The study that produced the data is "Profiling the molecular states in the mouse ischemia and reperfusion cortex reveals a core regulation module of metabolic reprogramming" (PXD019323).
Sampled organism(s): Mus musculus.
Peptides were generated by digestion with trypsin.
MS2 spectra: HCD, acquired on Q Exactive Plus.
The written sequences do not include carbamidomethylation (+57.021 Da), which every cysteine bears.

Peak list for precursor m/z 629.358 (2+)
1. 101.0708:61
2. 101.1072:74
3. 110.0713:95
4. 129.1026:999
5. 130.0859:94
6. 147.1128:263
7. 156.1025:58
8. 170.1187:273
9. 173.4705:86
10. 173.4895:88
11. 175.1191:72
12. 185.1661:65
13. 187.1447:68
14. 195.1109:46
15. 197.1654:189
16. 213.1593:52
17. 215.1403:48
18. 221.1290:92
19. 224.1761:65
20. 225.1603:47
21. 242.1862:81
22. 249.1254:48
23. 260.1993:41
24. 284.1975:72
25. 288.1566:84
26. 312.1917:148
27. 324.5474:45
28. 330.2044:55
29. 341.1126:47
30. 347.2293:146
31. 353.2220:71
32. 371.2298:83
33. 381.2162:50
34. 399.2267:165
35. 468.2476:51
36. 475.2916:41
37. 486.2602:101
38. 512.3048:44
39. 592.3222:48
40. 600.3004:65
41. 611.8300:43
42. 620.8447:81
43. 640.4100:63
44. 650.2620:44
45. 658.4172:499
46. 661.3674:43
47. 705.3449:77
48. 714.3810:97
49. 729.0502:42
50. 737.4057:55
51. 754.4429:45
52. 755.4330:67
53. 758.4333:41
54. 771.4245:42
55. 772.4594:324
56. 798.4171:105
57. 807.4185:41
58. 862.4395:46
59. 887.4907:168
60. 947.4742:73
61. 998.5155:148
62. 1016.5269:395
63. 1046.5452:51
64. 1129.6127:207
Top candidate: KLEDNPK[+86.0368]SLK
Confidence: 85%
Close rivals: something unlisted, 15%
Modifications: hydroxyisobutyrylation on K7; Theoretical neutral mass: 1256.6976 Da; Share of listed intensity explained: 66%; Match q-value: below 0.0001; From protein: Elongation factor 1-alpha 2 (Eef1a2, P62631); Protein positions: 386-395
Fragment matches: {"101.11": "a_1", "129.10": "y_1-H2O", "130.09": "y_1-NH3", "147.11": "y_1", "224.18": "b_2-H2O", "225.16": "b_2-NH3", "242.19": "b_2", "260.20": "y_2", "284.20": "int. PK[+86.0368]-CO", "312.19": "int. PK[+86.0368]", "330.20": "y_3-NH3", "347.23": "y_3", "353.22": "b_3-H2O", "371.23": "b_3", "381.22": "int. PK[+86.0368]S-H2O", "399.23": "int. PK[+86.0368]S", "468.25": "b_4-H2O", "486.26": "b_4", "600.30": "b_5", "620.84": "p-NH3²⁺", "640.41": "y_5-H2O", "658.42": "y_5", "754.44": "y_6-H2O", "755.43": "y_6-NH3", "772.46": "y_6", "887.49": "y_7", "998.52": "b_8", "1016.53": "y_8", "1129.61": "y_9"}